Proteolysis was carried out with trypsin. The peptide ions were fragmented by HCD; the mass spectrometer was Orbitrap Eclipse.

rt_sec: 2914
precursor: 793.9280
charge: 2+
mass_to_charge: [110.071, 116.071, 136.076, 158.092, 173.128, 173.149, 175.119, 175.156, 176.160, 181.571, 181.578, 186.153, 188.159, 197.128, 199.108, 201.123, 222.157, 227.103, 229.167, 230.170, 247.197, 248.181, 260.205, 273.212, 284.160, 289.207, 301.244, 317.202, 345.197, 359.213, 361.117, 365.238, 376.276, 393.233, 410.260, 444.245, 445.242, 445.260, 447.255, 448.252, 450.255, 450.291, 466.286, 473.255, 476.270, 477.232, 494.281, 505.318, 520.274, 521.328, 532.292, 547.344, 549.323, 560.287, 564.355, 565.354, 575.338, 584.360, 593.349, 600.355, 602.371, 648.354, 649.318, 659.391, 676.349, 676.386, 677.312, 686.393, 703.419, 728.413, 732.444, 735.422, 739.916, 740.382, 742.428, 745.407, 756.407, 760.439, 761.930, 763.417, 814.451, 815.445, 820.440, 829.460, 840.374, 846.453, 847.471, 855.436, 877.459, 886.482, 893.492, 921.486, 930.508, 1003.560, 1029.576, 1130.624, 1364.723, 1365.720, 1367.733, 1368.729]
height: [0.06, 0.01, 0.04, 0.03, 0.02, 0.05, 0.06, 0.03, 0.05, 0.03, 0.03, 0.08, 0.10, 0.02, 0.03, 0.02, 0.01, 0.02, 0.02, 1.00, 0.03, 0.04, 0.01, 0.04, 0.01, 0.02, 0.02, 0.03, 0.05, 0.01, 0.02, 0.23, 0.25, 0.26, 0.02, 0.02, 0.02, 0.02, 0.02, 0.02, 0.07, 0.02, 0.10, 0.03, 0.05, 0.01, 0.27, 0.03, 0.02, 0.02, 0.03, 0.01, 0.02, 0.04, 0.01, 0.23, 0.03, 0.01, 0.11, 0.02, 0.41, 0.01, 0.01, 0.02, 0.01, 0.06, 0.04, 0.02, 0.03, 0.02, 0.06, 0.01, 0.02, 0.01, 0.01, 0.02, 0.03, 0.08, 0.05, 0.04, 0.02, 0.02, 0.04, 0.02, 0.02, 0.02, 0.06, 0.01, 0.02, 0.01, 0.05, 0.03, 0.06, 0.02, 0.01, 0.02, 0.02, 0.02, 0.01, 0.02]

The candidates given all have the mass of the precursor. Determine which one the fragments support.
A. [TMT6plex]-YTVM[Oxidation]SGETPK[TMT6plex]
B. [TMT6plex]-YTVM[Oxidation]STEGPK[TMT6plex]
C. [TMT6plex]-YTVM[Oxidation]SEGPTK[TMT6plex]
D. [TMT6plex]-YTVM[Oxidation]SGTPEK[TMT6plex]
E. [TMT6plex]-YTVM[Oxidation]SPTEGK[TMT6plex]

D - [TMT6plex]-YTVM[Oxidation]SGTPEK[TMT6plex]. Match counts for b and y ions: 8 for A, 8 for B, 7 for C, 10 for D and 7 for E.

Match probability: 99%
Peak assignments: 230.170 cleaved tag, 602.371 y3, 494.281 b2, 393.233 b1, 376.276 y1, 365.238 a1, 565.354 a3, 593.349 b3, 466.286 a2, 760.439 y5, 930.508 y7-CH4SO, 847.471 y6, 676.386 b4-CH4SO, 761.930 precursor-CH4SO 2+, 476.270 b2-H2O, 820.440 b6-CH4SO, 763.417 b5-CH4SO, 136.076 imm. Y, 505.318 y2, 703.419 y4, 921.486 b7-CH4SO, 575.338 b3-H2O, 199.108 internal-TP, 173.128 internal-TV-CO, 201.123 internal-TV, 1130.624 y9-CH4SO, 227.103 internal-PE, 829.460 y6-H2O, 686.393 y4-NH3, 742.428 y5-H2O, 584.360 y3-H2O, 740.382 b4, 1029.576 y8-CH4SO